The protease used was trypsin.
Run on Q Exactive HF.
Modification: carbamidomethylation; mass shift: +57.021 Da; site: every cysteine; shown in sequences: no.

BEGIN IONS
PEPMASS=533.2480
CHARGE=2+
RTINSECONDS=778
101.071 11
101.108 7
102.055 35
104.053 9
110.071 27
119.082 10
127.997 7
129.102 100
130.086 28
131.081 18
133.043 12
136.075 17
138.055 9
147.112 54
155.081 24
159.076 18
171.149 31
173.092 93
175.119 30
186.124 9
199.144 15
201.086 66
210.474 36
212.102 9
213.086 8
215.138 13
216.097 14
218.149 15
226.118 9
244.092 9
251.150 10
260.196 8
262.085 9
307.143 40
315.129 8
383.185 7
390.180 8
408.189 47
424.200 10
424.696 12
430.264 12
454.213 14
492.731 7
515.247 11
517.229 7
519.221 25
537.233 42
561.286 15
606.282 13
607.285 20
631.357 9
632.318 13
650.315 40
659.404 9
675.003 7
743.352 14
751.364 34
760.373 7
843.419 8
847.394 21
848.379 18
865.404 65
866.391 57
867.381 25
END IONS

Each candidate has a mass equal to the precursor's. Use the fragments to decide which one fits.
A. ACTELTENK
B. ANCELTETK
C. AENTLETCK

Choice C, AENTLETCK.

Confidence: 0.99
Matched peaks: 101.108 Imm-K, 102.055 Imm-E, 129.102 y1-H2O+, 130.086 y1-NH3+, 133.043 Imm-C(cam), 147.112 y1+, 173.092 a2+, 201.086 b2+, 215.138 int TL, 216.097 int NT, 244.092 int EN, 262.085 int TC, 307.143 y2+, 315.129 b3+, 390.180 y3-H2O+, 408.189 y3+, 424.200 y7-H2O++, 424.696 y7-NH3++, 519.221 y4-H2O+, 537.233 y4+, 650.315 y5+, 751.364 y6+, 847.394 y7-H2O+, 848.379 y7-NH3+, 865.404 y7+